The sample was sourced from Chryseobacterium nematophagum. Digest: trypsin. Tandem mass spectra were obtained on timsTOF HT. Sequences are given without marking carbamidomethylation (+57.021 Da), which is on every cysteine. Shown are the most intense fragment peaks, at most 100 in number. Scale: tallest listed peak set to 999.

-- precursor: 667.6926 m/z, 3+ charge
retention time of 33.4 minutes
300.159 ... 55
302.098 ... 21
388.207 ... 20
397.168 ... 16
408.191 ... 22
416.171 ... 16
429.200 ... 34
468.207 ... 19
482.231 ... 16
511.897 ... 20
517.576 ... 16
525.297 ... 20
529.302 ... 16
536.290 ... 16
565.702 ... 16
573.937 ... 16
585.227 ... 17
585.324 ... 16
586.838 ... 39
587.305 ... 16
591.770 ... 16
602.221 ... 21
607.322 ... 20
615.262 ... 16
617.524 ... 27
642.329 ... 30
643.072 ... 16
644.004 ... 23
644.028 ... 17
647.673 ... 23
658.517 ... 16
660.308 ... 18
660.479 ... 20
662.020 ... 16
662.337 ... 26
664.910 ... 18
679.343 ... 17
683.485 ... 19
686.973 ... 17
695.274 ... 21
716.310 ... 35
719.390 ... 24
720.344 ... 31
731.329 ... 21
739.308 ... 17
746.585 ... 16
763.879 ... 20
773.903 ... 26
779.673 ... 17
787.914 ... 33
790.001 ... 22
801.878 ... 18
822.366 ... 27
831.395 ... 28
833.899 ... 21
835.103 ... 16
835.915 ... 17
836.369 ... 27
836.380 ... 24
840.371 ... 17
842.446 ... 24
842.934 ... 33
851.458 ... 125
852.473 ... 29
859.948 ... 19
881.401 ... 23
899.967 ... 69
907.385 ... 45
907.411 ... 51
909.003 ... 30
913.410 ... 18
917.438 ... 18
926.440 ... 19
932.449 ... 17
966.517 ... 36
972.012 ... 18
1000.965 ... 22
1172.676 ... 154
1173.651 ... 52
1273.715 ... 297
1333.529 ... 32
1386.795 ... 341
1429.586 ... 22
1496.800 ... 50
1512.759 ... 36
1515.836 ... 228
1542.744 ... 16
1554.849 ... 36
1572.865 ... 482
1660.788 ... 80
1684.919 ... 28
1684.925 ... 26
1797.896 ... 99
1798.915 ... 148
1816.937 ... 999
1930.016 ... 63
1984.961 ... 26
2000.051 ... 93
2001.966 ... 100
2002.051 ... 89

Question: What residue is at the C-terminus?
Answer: Lysine (K).

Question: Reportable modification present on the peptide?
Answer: Modifications to report: none.

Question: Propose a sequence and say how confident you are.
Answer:
  ALDEGEITPSRLEESVKK [firm]

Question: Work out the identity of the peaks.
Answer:
m/z 1816.94: y16
m/z 1572.87: y14
m/z 1386.80: y12
m/z 1273.72: y11
m/z 1515.84: y13
m/z 1172.68: y10
m/z 1798.92: y16-18
m/z 851.46: y15^2
m/z 899.97: y16-18^2
m/z 1930.02: y17
m/z 300.16: b3
m/z 586.84: y10^2
m/z 1554.85: y14-18
m/z 429.20: b4
m/z 842.93: y15-17^2
m/z 842.45: y15-18^2
m/z 719.39: y6
m/z 302.10: int. DEG
m/z 468.21: b5-18
m/z 926.44: b9
m/z 662.02: precursor-17^3
m/z 529.30: y9-18^2
m/z 615.26: b6

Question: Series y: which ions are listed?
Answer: y6, y10, y11, y12, y13, y14, y15, y16 and y17.

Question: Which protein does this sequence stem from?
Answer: beta-N-acetylhexosaminidase (D1632_04390, A0A3M7LEE3), residues 344 to 361.

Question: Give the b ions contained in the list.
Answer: b3, b4, b6 and b9.